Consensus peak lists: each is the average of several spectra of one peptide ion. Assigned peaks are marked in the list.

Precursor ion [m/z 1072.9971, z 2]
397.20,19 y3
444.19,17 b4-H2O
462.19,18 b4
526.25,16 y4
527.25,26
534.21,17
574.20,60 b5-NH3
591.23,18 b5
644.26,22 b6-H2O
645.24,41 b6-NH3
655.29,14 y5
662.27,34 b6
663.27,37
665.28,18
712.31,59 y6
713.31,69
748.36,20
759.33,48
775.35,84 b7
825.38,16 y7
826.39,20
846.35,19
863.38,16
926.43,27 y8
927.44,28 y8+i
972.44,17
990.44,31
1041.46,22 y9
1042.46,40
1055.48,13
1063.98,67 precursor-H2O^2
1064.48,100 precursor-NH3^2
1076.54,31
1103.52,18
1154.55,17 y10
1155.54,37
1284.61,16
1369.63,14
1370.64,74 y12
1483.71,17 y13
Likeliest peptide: QAFDEAISQ[+0.9840]LDTLGEESYK
How sure: 99%
Molecular formula: C93H141N21O37
Share of listed intensity explained: 60%
Residues whose order the peaks leave open: Q1-D4, S8-Q9, S17-K19

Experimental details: In terms of species, the sample is from Zea mays. How were the ions fragmented? By CID.